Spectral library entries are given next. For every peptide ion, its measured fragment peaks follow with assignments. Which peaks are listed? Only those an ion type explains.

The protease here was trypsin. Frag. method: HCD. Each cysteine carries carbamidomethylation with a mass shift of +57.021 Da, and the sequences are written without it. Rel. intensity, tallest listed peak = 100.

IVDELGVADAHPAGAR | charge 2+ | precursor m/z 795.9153
175.119:5 "y1"
185.164:26 "a2"
213.160:19 "b2"
245.077:17 "internal-DE"
328.187:23 "b3"
344.145:13 "internal-VDE"
358.162:15 "internal-DEL"
415.181:10 "internal-DELG"
429.236:14 "a4"
433.213:6 "y9(2+)"
457.228:27 "b4"
471.267:58 "y5"
511.265:6 "y11(2+)"
567.805:10 "y12(2+)"
608.321:19 "y6"
623.821:4 "y13-NH3(2+)"
679.363:56 "y7"
689.844:4 "y14(2+)"
865.426:81 "y9"
964.486:25 "y10"
965.506:14 "b10-H2O"
1021.515:100 "y11"
1134.602:21 "y12"
1378.674:24 "y14"
1379.681:24 "y14+i"
Confidence: 99%

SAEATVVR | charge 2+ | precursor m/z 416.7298
155.081:6 "internal-AT-H2O"
158.092:3 "y1-NH3"
159.076:50 "b2"
173.092:12 "internal-AT"
173.128:4 "internal-TV-CO"
175.119:26 "y1"
183.076:3 "internal-AE-H2O"
201.086:11 "internal-AE"
201.123:4 "internal-TV"
237.655:3 "y4(2+)"
254.149:3 "internal-ATV-H2O"
257.160:10 "y2-NH3"
270.108:3 "b3-H2O"
272.161:1 "internal-ATV"
274.187:23 "y2"
288.118:12 "b3"
373.209:1 "y7(2+)"
373.254:20 "y3"
456.291:1 "y4-H2O"
474.302:45 "y4"
527.329:5 "y5-H2O"
545.340:81 "y5"
656.371:22 "y6-H2O"
674.381:100 "y6"
745.422:5 "y7"
Confidence: 99%